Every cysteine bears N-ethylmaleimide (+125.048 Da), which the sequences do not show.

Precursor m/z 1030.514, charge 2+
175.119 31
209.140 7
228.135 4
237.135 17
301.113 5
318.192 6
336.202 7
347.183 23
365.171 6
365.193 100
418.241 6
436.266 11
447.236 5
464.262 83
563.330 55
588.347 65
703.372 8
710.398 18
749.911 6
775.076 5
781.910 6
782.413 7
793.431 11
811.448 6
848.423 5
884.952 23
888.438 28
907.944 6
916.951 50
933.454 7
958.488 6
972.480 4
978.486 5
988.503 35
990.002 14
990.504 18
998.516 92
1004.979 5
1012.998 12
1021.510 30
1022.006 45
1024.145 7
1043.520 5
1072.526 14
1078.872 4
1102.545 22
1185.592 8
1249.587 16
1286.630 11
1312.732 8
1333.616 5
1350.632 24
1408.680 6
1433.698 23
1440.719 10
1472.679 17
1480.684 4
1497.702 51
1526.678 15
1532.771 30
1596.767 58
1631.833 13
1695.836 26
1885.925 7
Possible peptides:
#1 NLHVVFTM[+15.9949]NPSTDGLKDR (very high, 99%)
Modifications: oxidation on M8 | Share of listed intensity explained: 86% | Backbone bonds with an ion: 12 of 17 | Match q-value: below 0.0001 | Neutral mass: 2059.013 Da
Ions assigned: 175.119 (y1+); 209.140 (HV-CO internal); 228.135 (b2+); 237.135 (HV internal); 336.202 (HVV internal); 347.183 (b3-H2O+); 365.193 (b3+); 418.241 (y3+); 436.266 (a4+); 447.236 (b4-NH3+); 464.262 (b4+); 563.330 (b5+); 588.347 (y5+); 703.372 (y6+); 710.398 (b6+); 793.431 (b7-H2O+); 811.448 (b7+); 848.423 (y15++); 884.952 (y16-CH4SO++); 907.944 (y16-H2O++); 916.951 (y16++); 958.488 (b8+); 988.503 (y9+); 998.516 (precursor-CH4SO++); 1021.510 (precursor-H2O++); 1022.006 (precursor-NH3++); 1072.526 (b9+); 1102.545 (y10+); 1185.592 (y11-CH4SO+); 1249.587 (y11+); 1286.630 (y12-CH4SO+); 1333.616 (y12-NH3+); 1350.632 (y12+); 1408.680 (b13-CH4SO+); 1433.698 (y13-CH4SO+); 1472.679 (b13+); 1480.684 (y13-NH3+); 1497.702 (y13+); 1532.771 (y14-CH4SO+); 1596.767 (y14+); 1631.833 (y15-CH4SO+); 1695.836 (y15+); 1885.925 (b17+)

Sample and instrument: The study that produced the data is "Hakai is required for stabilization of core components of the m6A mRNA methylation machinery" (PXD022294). Sample organism: Drosophila melanogaster. Sample conditions: strain: S2R+; material: cells; genotype: control knockdown (lacZ dsRNA). Protease: trypsin. The measurements used Q Exactive Plus as the mass spectrometer and HCD for fragmentation.